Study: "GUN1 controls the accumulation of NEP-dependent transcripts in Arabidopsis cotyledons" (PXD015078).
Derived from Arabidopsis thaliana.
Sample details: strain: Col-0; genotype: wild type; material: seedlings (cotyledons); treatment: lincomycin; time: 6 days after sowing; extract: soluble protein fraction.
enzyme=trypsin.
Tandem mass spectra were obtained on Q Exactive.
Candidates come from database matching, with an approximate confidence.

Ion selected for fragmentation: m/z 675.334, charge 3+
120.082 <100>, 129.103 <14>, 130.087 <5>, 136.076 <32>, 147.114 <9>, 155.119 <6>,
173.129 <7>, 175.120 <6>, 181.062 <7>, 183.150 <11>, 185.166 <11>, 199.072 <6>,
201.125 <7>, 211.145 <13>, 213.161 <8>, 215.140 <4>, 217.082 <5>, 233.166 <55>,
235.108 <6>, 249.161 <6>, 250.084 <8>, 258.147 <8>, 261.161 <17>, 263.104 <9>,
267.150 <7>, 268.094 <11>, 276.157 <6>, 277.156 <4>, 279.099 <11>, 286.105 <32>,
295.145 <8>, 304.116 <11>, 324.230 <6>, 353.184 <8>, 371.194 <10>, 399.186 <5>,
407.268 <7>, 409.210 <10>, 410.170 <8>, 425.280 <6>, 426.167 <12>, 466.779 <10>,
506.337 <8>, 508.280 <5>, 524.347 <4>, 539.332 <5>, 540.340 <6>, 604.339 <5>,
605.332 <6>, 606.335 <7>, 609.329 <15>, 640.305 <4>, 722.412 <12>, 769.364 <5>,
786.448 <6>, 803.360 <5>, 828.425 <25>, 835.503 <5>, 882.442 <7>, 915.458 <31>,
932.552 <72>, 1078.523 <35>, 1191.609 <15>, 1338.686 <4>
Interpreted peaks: imm(F) at 120.082, y1-H2O at 129.103, y1-NH3 at 130.087, imm(Y) at 136.076, y1 at 147.114, a2 at 233.166, int. DF-CO at 235.108, int. LY-CO at 249.161, y2-H2O at 258.147, b2 at 261.161, int. DF at 263.104, int. FF-CO at 267.150, y2 at 276.157, int. LY at 277.156, int. YD at 279.099, int. FF at 295.145, int. YDF at 426.167, y7 at 828.425, y8 at 915.458, y9 at 1078.523, y10 at 1191.609, y11 at 1338.686
Rank 1: FLYDFFLYSPSRPDEK
Posterior probability: 99%
Modifications: none | Molecular formula: C98H134N20O27 | Calculated monoisotopic mass: 2022.9727 Da | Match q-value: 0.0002 | Species: Arabidopsis thaliana | Order taken from the database: F1-L2, Y3-F5, P10-D14